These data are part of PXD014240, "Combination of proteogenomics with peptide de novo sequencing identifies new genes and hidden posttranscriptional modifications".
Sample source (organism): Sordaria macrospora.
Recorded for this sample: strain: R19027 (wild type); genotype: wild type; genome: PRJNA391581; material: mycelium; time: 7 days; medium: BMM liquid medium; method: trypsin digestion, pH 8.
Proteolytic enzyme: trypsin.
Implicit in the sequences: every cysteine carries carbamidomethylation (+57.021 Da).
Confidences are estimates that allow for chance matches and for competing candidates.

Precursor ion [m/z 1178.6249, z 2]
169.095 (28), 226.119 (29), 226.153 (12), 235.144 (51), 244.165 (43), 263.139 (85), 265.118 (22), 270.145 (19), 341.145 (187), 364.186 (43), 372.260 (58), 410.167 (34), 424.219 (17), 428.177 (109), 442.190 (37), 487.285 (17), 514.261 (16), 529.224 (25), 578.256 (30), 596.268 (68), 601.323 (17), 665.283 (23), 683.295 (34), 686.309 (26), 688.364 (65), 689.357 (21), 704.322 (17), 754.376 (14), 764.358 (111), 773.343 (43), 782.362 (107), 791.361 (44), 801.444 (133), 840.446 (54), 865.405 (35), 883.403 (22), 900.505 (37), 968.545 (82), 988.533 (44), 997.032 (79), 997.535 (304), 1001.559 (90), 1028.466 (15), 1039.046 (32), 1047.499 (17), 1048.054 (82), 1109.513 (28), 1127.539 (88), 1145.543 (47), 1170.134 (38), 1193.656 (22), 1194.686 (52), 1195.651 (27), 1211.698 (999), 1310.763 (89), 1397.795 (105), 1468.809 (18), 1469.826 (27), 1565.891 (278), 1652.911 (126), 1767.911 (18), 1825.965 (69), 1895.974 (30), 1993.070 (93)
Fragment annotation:
y2 244.165
y3 372.260
y4 487.285
y5 601.323
y6 688.364
y7 801.444
y8 900.505
y9 1001.559
y11 1211.698
y12 1310.763
y13 1397.795
y14 1468.809
y15 1565.891
y16 1652.911
y19 1895.974
y20 1993.070
y20^2 997.032
b2 263.139
b3 364.186
b7 704.322
b8 791.361
b12 1145.543
y2-18 226.153
y11-17 1194.686
y20-17^2 988.533
y21-17^2 1039.046
b5-18 514.261
b7-18 686.309
b8-18 773.343
b11-18 1028.466
b12-18 1127.539
a2 235.144
int PA 169.095
int PAG 226.119
int YT 265.118
int TPA 270.145
int PAGD 341.145
int PAGDS 428.177
First choice: VYTPAGDSPASVPITVLSNDKPK (0.99)
PTMs: none; Elemental formula: C105H170N26O35; Theoretical neutral mass: 2355.2322 Da; Matched intensity: 71%; Source protein: Glucose-6-phosphate 1-epimerase (SMACR_04833, A0A8S8ZRA4); Taxon: Sordaria macrospora; Measured neutral mass: 2355.235 Da